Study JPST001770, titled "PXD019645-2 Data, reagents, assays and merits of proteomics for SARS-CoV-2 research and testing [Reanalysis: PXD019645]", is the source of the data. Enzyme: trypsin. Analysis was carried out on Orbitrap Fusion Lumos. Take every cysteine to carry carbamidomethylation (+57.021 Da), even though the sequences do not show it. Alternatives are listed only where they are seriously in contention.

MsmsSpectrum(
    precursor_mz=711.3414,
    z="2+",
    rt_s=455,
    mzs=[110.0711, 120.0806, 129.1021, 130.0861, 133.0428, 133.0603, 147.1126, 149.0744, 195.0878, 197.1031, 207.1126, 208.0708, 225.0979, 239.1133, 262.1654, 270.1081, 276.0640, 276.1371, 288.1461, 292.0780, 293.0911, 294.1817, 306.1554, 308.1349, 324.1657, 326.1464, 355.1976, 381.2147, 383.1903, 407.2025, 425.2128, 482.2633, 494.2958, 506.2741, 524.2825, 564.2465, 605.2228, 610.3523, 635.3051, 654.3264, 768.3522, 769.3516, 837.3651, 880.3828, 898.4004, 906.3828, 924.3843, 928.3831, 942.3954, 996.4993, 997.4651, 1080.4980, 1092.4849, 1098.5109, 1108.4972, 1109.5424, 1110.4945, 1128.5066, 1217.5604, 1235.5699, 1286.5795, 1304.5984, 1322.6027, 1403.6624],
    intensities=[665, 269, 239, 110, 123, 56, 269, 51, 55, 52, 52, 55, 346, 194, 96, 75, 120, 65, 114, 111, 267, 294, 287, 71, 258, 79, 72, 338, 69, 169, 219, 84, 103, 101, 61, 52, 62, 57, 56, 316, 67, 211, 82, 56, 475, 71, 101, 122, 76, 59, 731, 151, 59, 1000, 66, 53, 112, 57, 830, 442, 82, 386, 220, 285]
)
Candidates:
1) VSHTVEDCLSFK (secure)
Theoretical neutral mass: 1420.6657 Da
Order taken from the database: none
Peak labels: 110.0711: immonium H | 120.0806: immonium F | 129.1021: y1-H2O | 130.0861: y1-NH3 | 133.0428: immonium C(cam) | 147.1126: y1 | 197.1031: int(SH-CO) | 225.0979: int(SH) | 239.1133: int(HT) | 276.0640: int(DC) | 294.1817: y2 | 306.1554: b3-H2O | 308.1349: int(SHT-H2O) | 324.1657: b3 | 326.1464: int(SHT) | 381.2147: y3 | 407.2025: b4-H2O | 425.2128: b4 | 494.2958: y4 | 506.2741: b5-H2O | 524.2825: b5 | 654.3264: y5 | 768.3522: b7 | 769.3516: y6 | 880.3828: y7-H2O | 898.4004: y7 | 928.3831: b8 | 997.4651: y8 | 1080.4980: y9-H2O | 1098.5109: y9 | 1110.4945: b10-H2O | 1128.5066: b10 | 1217.5604: y10-H2O | 1235.5699: y10 | 1304.5984: y11-H2O | 1322.6027: y11